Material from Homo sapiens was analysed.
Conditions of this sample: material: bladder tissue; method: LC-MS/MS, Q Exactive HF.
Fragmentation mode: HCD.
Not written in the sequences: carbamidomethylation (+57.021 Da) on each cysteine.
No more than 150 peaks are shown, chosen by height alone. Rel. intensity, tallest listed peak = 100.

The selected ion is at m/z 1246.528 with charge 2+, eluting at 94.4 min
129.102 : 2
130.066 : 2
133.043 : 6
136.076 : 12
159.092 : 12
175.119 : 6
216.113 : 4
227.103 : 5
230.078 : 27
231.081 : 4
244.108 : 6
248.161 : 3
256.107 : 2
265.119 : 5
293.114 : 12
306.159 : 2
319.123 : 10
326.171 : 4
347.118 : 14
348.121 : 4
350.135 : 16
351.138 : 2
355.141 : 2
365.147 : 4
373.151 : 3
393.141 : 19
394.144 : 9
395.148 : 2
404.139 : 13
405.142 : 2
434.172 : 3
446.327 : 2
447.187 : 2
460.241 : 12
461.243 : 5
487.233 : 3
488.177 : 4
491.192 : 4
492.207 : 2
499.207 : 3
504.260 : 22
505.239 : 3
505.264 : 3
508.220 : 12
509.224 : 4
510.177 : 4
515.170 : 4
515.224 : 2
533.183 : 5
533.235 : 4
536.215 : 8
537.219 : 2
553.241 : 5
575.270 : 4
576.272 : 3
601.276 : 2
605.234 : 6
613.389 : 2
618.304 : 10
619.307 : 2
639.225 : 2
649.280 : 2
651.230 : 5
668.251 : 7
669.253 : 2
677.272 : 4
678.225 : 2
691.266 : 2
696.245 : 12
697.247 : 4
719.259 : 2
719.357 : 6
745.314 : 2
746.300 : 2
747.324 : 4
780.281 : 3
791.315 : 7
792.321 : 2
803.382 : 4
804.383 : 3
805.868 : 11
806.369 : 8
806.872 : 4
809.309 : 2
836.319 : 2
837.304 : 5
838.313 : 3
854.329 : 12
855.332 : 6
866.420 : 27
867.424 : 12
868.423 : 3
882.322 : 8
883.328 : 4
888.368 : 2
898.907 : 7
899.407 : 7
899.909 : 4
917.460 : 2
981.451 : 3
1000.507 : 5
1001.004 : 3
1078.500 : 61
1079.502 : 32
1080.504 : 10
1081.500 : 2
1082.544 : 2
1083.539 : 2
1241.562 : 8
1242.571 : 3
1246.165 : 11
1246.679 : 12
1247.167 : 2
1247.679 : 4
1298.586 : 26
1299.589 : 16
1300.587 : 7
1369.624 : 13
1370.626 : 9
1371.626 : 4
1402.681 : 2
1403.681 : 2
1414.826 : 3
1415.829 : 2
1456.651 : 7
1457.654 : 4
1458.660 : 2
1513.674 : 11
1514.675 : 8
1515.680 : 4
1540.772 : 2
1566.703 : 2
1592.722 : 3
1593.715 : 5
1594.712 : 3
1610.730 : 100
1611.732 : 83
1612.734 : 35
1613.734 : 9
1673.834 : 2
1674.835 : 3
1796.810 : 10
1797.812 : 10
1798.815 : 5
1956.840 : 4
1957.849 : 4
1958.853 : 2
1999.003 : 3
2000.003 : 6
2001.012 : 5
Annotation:
y1: 175.12
y2: 306.16
y4: 504.26
y5: 618.30
y6: 719.36
y7: 866.42
y8: 981.45
y9: 1078.50
y10: 1241.56
y11: 1298.59
y12: 1369.62
y13: 1456.65
y14: 1513.67
y15: 1610.73
y15++: 805.87
y16: 1796.81
y16++: 898.91
y17: 1956.84
b2: 293.11
b3: 350.14
b4: 536.22
b5: 696.25
b6: 882.32
y4-NH3: 487.23
y5-NH3: 601.28
y15-H2O: 1592.72
y15-NH3: 1593.72
a2: 265.12
a4: 508.22
a5: 668.25
a6: 854.33
internal GW-CO: 216.11
internal GW: 244.11
internal WC-CO: 319.12
internal WC: 347.12
internal EGW-H2O: 355.14
internal EGW: 373.15
internal GWC: 404.14
internal EGWC: 533.18
internal PGSAGY: 533.24
imm. C(cam): 133.04
imm. Y: 136.08
imm. W: 159.09
internal WC isotope: 348.12
b3 isotope: 351.14
internal GWC isotope: 405.14
y4 isotope: 505.26
a4 isotope: 509.22
b4 isotope: 537.22
y5 isotope: 619.31
a5 isotope: 669.25
b5 isotope: 697.25
y15++ isotope: 806.37
y15++ 2nd isotope: 806.87
a6 isotope: 855.33
y7 isotope: 867.42
y7 2nd isotope: 868.42
b6 isotope: 883.33
y16++ isotope: 899.41
y16++ 2nd isotope: 899.91
y9 isotope: 1079.50
y9 2nd isotope: 1080.50
y9 3rd isotope: 1081.50
y10 isotope: 1242.57
y11 isotope: 1299.59
y11 2nd isotope: 1300.59
y12 isotope: 1370.63
y12 2nd isotope: 1371.63
y13 isotope: 1457.65
y13 2nd isotope: 1458.66
y14 isotope: 1514.68
y14 2nd isotope: 1515.68
y15-NH3 isotope: 1594.71
y15 isotope: 1611.73
y15 2nd isotope: 1612.73
y15 3rd isotope: 1613.73
y16 isotope: 1797.81
y16 2nd isotope: 1798.82
y17 isotope: 1957.85
y17 2nd isotope: 1958.85
Peptide candidates:
  YEGWCWPGSAGYPDFTNPTMR: 0.99
Modifications: only the fixed ones
Intensity explained: 75%
Bonds covered: 18 of 20
Taxon: Homo sapiens
Observed mass: 2491.041 Da